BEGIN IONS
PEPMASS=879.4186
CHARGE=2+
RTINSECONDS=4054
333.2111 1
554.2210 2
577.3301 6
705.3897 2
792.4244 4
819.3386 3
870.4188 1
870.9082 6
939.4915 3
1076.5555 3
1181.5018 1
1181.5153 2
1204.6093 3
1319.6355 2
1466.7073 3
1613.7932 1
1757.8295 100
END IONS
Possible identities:
1. SGFFDQHFSQPFSVK, probability 99%
Monoisotopic mass: 1756.8209 Da; Precursor mass error: +1.0 ppm; Intensity explained: 99%; Bonds covered: 10 of 14; Observed mass: 1756.823 Da; Specificity: one end was not made by the enzyme
Peak annotations:
1757.8295 prec
577.3301 y5
870.9082 prec-NH3^2+
792.4244 y7
1076.5555 y9
1466.7073 y12
1204.6093 y10
939.4915 y8
819.3386 b7
1319.6355 y11
554.2210 b5
705.3897 y6
870.4188 prec-H2O^2+
1181.5018 b10
1613.7932 y13
333.2111 y3

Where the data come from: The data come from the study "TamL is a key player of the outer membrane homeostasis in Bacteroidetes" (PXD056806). Sample origin: Flavobacterium johnsoniae. The sample: medium: CYE medium. Digestion of the proteins employed trypsin. MS/MS acquired on timsTOF Pro.